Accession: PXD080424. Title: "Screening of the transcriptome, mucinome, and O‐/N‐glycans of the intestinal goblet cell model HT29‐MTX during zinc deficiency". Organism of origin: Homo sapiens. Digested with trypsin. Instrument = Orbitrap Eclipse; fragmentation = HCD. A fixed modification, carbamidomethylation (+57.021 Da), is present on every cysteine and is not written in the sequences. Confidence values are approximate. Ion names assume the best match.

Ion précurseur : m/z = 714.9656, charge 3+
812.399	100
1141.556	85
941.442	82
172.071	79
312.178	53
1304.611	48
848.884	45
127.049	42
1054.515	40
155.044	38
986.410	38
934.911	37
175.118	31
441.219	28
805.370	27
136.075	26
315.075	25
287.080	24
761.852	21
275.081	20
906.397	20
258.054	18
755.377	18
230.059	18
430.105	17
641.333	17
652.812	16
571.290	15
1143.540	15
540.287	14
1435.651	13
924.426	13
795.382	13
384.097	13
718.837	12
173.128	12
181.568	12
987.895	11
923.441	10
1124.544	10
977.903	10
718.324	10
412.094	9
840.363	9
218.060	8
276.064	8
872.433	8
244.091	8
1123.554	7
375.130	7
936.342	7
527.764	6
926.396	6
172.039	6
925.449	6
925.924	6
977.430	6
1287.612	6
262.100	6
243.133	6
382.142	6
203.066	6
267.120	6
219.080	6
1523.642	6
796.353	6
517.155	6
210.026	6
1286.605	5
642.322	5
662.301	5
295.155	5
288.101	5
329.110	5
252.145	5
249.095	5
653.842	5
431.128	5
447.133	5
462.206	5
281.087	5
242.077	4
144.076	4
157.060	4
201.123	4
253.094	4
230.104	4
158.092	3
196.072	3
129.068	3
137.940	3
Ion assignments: 136.075 immonium Y; 144.076 int GN-CO; 158.092 y1-NH3; 172.071 int GN; 173.128 int SL-CO; 175.118 y1; 201.123 int SL; 203.066 int DS; 218.060 int CG; 219.080 int SM; 243.133 int LE; 244.091 int SSS-H2O; 258.054 b2-NH3; 262.100 int SSS; 275.081 b2; 295.155 y2-NH3; 312.178 y2; 315.075 b3-NH3; 382.142 int SMY; 430.105 b4-NH3; 441.219 y3; 447.133 b4; 527.764 y9++; 540.287 y4; 571.290 y10++; 641.333 y5; 652.812 y11++; 718.324 y12++; 755.377 y6; 761.852 y13++; 795.382 y7-NH3; 796.353 y14-H2O++; 805.370 y14++; 812.399 y7; 840.363 y15-NH3++; 848.884 y15++; 906.397 y16++; 923.441 y8-H2O; 924.426 y8-NH3; 926.396 y17-NH3++; 934.911 y17++; 941.442 y8; 1054.515 y9; 1123.554 y10-H2O; 1124.544 y10-NH3; 1141.556 y10; 1286.605 y11-H2O; 1287.612 y11-NH3; 1304.611 y11; 1435.651 y12
Proposed peptide: NCGDSSSMYSLEGNTVEHR
ID confidence: 0.99
Modifications: only the fixed ones; Formula: C84H131N27O35S2; Intensity explained: 73%; Cleavages seen: 17 of 18; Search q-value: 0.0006; Protein: Mucin-5AC (MUC5AC, P98088); Residues: 5560-5578; Taxon: Homo sapiens; Peptide ends: one end was not made by the enzyme